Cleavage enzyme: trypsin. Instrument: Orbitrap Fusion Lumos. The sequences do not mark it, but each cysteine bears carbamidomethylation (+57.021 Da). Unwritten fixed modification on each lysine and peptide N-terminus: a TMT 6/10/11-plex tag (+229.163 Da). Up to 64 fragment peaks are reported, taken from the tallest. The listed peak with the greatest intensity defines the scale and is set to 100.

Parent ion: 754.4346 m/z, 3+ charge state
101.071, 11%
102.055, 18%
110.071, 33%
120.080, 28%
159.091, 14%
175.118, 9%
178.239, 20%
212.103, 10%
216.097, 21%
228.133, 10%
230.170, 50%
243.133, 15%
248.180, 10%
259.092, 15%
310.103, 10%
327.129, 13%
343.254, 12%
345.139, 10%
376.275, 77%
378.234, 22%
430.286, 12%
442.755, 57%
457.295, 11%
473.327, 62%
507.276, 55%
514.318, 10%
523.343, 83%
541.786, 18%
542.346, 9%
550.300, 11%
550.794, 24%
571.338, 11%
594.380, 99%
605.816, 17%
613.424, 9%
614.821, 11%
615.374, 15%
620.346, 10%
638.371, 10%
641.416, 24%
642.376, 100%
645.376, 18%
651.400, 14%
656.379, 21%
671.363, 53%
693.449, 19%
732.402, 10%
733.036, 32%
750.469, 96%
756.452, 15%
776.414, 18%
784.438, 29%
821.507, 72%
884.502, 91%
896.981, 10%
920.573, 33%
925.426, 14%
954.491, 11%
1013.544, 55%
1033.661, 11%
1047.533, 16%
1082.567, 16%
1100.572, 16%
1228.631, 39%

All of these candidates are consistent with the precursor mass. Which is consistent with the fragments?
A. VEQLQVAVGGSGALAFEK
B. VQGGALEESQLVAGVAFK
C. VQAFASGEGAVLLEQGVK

B; VQGGALEESQLVAGVAFK. b and y ions with a match: 1 for A, 16 for B and 2 for C.

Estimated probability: 99%
Assignments: immonium Q at 101.071 | immonium E at 102.055 | immonium F at 120.080 | int SQ at 216.097 | int VAG at 228.133 | cleaved tag at 230.170 | int LE at 243.133 | int EE at 259.092 | int ESQ-H2O at 327.129 | int ESQ at 345.139 | y_1 at 376.275 | b_2 at 457.295 | b_3 at 514.318 | y_2 at 523.343 | b_4 at 571.338 | y_3 at 594.380 | b_5 at 642.376 | y_4 at 693.449 | y_5 at 750.469 | y_6 at 821.507 | b_7 at 884.502 | y_7 at 920.573 | b_8 at 1013.544 | y_8 at 1033.661 | b_9-H2O at 1082.567 | b_9 at 1100.572 | b_10 at 1228.631